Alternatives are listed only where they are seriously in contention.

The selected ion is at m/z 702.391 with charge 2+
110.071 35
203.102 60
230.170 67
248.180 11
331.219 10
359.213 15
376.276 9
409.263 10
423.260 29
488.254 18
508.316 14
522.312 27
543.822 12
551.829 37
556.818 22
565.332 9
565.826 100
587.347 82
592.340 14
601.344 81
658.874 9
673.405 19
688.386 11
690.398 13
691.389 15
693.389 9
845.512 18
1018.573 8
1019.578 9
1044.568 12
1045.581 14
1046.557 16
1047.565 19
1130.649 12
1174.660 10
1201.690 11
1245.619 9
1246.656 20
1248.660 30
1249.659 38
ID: [TMT6plex]-EEK[TMT6plex]PTSAPS (very high, 98%)
Mods: a TMT 6/10/11-plex tag on the N-terminus and a TMT 6/10/11-plex tag on K3 | Formula: C55[13C]8H104N12[15N]2O21 | Calculated monoisotopic mass: 1402.7710 Da | Matched intensity: 49% | Cleavages seen: 6 of 8 | Source protein: Alpha-crystallin A chain (CRYAA, P02489) | Residues the ladder does not order: P4-T5, P8-S9
Peak identities: 203.102 (y2), 230.170 (whole tag), 331.219 (a1), 359.213 (b1), 488.254 (b2), 522.312 (b5++), 556.818 (b6-H2O++), 565.826 (b6++), 592.340 (b7-H2O++), 601.344 (b7++), 693.389 (p-H2O++), 845.512 (b3), 1045.581 (y8), 1130.649 (b6), 1201.690 (b7)

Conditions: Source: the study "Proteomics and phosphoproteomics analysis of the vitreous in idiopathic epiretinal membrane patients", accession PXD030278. The sample comes from Homo sapiens. Sample conditions: material: vitreous humor. The enzyme used for digestion was trypsin. Fragmentation: HCD; instrument: Orbitrap Exploris 480.